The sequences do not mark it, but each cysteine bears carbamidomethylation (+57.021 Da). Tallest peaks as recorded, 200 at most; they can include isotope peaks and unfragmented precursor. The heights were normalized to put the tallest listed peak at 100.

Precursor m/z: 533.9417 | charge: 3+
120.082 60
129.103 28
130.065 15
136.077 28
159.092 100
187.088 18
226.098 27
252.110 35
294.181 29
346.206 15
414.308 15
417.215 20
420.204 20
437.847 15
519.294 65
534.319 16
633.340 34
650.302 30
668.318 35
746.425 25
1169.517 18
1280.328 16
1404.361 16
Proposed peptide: NHPATFWINPQFK (confidence 0.99)
Monoisotopic mass: 1598.7994 Da | Precursor mass error: +2.4 ppm | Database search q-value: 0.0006 | Measured neutral mass: 1598.803 Da | Stretches of unproven order: N1-H2, P3-A4, T5-F6, P10-Q11, F12-K13
Ions assigned:
imm F 120.082
y1-H2O 129.103
imm W 159.092
b2 252.110
y2 294.181
internal PATF 417.215
b4 420.204
y4 519.294
y5 633.340
b6-H2O 650.302
b6 668.318
y6 746.425

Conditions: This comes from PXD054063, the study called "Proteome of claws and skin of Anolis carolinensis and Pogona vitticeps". Species listed for the study: Anolis carolinensis and Pogona vitticeps. The study tests whether genes linked to claws (hair keratin homologs and epidermal differentiation complex genes EDYM1 and EDCCs) are expressed as proteins in lizard claws. Claws or claw-bearing toes and skin of the green anole and bearded dragon were compared by shotgun proteomics. Sample details: material: back skin. The proteins had been digested by trypsin. Precursors were fragmented using HCD; instrument: Orbitrap Exploris 480.